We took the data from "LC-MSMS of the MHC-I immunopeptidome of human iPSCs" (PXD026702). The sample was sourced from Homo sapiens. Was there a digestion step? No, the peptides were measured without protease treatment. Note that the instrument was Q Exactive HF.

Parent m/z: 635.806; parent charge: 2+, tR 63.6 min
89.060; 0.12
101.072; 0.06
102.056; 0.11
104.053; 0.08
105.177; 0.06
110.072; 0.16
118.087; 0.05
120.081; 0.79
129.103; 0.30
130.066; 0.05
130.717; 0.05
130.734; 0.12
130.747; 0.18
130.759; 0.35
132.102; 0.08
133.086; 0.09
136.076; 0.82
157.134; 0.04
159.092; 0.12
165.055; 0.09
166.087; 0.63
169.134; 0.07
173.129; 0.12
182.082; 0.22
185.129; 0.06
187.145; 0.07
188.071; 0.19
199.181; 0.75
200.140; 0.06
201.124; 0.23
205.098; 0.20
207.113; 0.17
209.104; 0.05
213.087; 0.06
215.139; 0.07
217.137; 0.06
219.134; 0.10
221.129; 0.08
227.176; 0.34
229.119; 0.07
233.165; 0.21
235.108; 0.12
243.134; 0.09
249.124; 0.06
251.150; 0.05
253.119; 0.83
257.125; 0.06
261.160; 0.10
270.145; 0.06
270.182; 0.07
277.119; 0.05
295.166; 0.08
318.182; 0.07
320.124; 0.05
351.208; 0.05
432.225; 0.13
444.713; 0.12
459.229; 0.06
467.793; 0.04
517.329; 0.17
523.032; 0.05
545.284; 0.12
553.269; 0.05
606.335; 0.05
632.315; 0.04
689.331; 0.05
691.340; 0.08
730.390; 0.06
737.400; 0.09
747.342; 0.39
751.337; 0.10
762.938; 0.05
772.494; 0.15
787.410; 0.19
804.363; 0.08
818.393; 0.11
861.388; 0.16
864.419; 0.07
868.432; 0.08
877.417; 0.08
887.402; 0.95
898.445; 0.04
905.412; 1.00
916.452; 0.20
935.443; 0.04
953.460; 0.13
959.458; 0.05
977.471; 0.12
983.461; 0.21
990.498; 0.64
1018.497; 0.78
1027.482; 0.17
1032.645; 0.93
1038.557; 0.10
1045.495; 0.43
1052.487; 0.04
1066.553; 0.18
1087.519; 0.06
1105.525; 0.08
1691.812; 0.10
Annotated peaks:
166.087	y1
253.119	y2
632.315	b5
747.342	b6
804.363	b7
905.412	b8
1018.497	b9
1105.525	b10
553.269	b10++
235.108	y2-H2O
887.402	b8-H2O
1087.519	b10-H2O
877.417	a8
990.498	a9
101.072	imm. Q
102.056	imm. E
120.081	imm. F
Proposed sequence: AQRFEDGTISF
Estimated confidence: secure
Share of listed intensity explained: 37% | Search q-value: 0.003 | Protein match: Molybdenum cofactor sulfurase (MOCOS, Q96EN8) | Neutral mass: 1269.597 Da | Order not shown by the fragments: A1-E5
Likely co-fragmented peptide: LIEEGGLQHLY/2 at m/z 636.33, with y1 182.082, b2 227.176, y2 295.166, y3 432.225, y6 730.390, y7 787.410, y8 916.452, y9 1045.495